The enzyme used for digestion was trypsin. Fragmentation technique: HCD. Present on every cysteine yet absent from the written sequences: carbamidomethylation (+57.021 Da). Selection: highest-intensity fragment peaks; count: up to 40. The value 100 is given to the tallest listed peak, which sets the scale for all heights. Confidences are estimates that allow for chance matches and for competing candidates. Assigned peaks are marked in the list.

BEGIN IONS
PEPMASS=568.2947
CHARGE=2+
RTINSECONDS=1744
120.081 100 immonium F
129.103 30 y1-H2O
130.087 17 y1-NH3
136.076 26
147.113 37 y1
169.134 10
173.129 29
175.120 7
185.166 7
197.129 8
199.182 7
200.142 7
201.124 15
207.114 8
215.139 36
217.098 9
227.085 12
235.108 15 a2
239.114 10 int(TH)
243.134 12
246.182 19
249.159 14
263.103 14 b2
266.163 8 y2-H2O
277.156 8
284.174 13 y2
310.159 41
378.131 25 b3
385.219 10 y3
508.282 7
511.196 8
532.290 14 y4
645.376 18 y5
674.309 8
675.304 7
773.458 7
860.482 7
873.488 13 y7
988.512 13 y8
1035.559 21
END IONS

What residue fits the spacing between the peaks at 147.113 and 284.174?
Between the peaks lies a gap of 137.061, matching histidine (H), for which the residue mass is 137.059.

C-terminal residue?
Lysine [K].

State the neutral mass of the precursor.
1134.575 Da, the result of (m/z minus 1.00728) times 2.

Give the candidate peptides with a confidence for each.
  FDDILFTHK (99%)